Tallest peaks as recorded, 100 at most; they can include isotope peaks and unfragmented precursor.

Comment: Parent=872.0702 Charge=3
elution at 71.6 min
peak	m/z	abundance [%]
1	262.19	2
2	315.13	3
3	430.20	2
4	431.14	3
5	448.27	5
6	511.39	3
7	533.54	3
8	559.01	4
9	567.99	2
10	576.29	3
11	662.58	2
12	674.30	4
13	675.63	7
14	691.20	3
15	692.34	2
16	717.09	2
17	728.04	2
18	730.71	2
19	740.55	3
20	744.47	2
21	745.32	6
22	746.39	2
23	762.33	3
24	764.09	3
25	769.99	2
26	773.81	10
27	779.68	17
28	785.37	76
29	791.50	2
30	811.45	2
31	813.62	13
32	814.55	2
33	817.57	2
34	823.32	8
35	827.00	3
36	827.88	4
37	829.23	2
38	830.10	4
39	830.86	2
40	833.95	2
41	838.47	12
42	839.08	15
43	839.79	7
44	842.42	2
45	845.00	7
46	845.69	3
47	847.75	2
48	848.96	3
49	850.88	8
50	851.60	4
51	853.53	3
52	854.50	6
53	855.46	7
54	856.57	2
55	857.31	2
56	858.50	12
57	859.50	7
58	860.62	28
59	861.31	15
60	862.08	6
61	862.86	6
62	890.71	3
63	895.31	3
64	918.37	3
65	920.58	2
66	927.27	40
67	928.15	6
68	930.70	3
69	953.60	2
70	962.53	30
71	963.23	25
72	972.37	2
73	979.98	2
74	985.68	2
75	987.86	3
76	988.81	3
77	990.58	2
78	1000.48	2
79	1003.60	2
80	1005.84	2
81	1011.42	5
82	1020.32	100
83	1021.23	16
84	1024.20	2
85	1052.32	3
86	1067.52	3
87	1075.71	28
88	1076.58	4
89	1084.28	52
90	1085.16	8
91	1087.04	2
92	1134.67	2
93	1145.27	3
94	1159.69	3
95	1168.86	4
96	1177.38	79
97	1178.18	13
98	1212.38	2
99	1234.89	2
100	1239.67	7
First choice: FNWQDALNM[Oxidation]ESQLTEEEKMVR 0.99
Intensity explained: 55%
Cleavages seen: 9 of 20
Labelled peaks:
- 1020.32: y17 2+
- 1177.38: y19 2+
- 785.37: y19 3+
- 1084.28: y18 2+
- 927.27: y15 2+
- 962.53: y16 2+
- 861.31: y14-H2O 2+
- 839.08: b14-H2O 2+
- 813.62: y13 2+
- 858.50: b7-NH3
- 859.50: b7-NH3 13C
- 745.32: b6-NH3
- 448.27: b3
- 691.20: b5
- 576.29: b4
- 762.33: b6
- 430.20: b3-H2O
- 1134.67: y9
- 791.50: y6
- 920.58: y7
- 746.39: b6-NH3 13C
- 262.19: b2

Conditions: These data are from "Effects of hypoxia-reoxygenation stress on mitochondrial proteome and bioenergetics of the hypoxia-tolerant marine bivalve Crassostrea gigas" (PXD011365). Sample species: Magallana gigas. Recorded for this sample: material: gill mitochondria. The enzyme used for digestion was trypsin. Dissociation method: CID. The fragment scans are low resolution (about ±0.5 m/z).